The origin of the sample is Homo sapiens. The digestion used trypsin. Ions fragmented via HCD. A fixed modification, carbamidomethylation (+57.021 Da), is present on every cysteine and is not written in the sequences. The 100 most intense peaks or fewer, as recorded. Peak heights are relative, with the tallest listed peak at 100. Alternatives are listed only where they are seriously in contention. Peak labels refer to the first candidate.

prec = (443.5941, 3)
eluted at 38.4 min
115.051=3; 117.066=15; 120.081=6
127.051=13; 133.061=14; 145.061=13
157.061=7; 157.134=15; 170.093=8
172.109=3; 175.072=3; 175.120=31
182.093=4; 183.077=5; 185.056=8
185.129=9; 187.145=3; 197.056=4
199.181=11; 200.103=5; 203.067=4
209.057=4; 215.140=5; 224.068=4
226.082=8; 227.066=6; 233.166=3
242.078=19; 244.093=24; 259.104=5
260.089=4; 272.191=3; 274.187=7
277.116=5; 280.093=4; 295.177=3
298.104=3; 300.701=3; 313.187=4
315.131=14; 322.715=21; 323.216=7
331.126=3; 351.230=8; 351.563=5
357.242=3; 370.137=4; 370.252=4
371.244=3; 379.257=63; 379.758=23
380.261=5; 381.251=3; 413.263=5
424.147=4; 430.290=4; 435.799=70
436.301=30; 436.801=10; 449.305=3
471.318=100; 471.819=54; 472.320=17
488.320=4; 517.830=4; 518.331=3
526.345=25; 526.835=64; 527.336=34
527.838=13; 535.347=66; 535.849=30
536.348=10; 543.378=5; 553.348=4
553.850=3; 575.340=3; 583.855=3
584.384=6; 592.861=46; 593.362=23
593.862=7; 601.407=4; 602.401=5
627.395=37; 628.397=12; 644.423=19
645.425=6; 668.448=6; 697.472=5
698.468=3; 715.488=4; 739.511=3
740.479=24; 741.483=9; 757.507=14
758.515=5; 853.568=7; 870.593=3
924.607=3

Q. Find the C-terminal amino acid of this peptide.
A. Arginine [R].

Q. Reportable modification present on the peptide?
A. None to report.

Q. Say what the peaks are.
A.
ion	m/z
a2	117.066
b2-H2O	127.051
b2	145.061
int AI-CO	157.134
int QA-CO	172.109
int SD-CO	175.072
y1	175.120
int SD-H2O	185.056
int AI	185.129
int IT-CO	187.145
int QA	200.103
int SD	203.067
int IT	215.140
b3-H2O	242.078
int DQ	244.093
b3	260.089
y4^2	272.191
y2	274.187
int QAI	313.187
int DQA	315.131
y5^2	322.715
y5^2+i	323.216
int SDQ	331.126
b4-H2O	370.137
y6-H2O^2	370.252
int TLR	371.244
y6^2	379.257
y6^2+i	379.758
y6^2+2i	380.261
y3-NH3	413.263
y3	430.290
y7^2	435.799
y7^2+i	436.301
y7^2+2i	436.801
y8^2	471.318
y8^2+i	471.819
y8^2+2i	472.320
y4-NH3	526.345
y9-NH3^2	526.835
y9-NH3^2+i	527.336
y9-NH3^2+2i	527.838
y9^2	535.347
y9^2+i	535.849
y9^2+2i	536.348
y4	543.378
y10-H2O^2	583.855
y10^2	592.861
y10^2+i	593.362
y10^2+2i	593.862
y5-NH3	627.395
y5-NH3+i	628.397
y5	644.423
y5+i	645.425
y6-NH3	740.479
y6-NH3+i	741.483
y6	757.507
y6+i	758.515
y7-NH3	853.568
y7	870.593
y8-NH3	924.607

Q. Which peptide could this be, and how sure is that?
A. GSDQAIITLRVR - very high

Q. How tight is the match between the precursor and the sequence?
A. Theoretical m/z = 443.5930, thus error = +2.5 ppm.

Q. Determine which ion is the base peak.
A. What appears at m/z 471.318 is y8^2, namely the last 8 residues (AIITLRVR), charge 2+.